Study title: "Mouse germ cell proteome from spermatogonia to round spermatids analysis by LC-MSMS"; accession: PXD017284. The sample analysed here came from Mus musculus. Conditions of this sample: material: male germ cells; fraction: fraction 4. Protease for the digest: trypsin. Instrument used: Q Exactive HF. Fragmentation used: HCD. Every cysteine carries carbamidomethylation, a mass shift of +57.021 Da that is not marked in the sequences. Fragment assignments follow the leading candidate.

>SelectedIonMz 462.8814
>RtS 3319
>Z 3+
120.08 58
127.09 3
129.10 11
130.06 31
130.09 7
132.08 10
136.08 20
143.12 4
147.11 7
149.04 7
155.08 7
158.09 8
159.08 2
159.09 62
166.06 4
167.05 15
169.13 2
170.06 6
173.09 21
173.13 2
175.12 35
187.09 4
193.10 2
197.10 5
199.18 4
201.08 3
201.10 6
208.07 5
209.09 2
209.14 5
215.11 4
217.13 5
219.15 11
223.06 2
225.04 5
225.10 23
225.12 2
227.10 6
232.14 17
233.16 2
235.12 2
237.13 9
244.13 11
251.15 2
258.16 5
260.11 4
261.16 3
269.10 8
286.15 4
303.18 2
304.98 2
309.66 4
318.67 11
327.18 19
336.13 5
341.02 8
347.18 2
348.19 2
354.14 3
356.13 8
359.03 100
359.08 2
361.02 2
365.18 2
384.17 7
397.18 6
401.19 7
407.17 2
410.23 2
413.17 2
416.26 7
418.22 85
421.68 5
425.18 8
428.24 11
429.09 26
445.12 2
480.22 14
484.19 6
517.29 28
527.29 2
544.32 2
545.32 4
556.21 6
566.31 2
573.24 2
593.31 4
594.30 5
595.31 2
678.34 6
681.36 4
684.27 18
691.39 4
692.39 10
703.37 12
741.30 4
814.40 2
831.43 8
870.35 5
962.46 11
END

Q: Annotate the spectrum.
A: 175.12 = y1+ +R, 232.14 = y2+ +G, 418.22 = y3+ +W, 517.29 = y4+ +V, 703.37 = y5+ +W, 831.43 = y6+ +Q, 962.46 = y7+ +M, 425.18 = b4+, 556.21 = b5+ +M, 684.27 = b6+ +Q, 870.35 = b7+ +W, 158.09 = y1-NH3+, 215.11 = y2-NH3+, 401.19 = y3-NH3+, 201.10 = y3-NH3++, 814.40 = y6-NH3+, 407.17 = b4-H2O+, 173.09 = a2+, 484.19 = int. SHMQ, 159.09 = imm(W)

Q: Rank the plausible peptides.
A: AESHMQWVWGR, probability 99%
Likely co-fragmented peptide: HVQDIVFQLQR (3+), giving 237.13 = b2+, 303.18 = y2+, 416.26 = y3+, 480.22 = b4+, 593.31 = b5+, 691.39 = y5+